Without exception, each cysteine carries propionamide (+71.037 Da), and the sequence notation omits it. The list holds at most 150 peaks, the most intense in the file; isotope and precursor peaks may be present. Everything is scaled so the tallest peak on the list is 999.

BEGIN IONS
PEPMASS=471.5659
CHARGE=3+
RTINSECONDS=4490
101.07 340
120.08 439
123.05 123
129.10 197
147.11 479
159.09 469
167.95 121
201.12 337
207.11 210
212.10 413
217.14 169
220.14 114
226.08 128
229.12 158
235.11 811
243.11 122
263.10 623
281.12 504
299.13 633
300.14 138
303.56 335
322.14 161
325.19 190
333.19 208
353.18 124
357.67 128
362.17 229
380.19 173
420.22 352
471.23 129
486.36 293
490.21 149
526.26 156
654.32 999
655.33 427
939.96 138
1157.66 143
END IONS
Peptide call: DFVPNSVSFSWK
Certainty: very high
Modified residues: none | Formula: C67H93N15O19 | Calculated monoisotopic mass: 1411.6772 Da | Mass error: -1.0 ppm | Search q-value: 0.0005 | Residues the ladder does not order: D1-F2, P4-V7, S8-F9
What each peak is:
120.08,imm(F)
129.10,y1-H2O
147.11,y1
159.09,imm(W)
212.10,PN internal
235.11,a2
263.10,b2
281.12,PNS-H2O internal
299.13,PNS internal
300.14,PNS internal isotope
333.19,y2
362.17,b3
420.22,y3
526.26,y9++
654.32,y5
655.33,y5 isotope

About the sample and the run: The origin of the sample is Bos taurus. Recorded for this sample: strain: German Holstein; material: kidney cortex and medulla; medium: total mixed ration, 15% crude protein. The digesting enzyme was trypsin. Spectrometer: Q Exactive HF.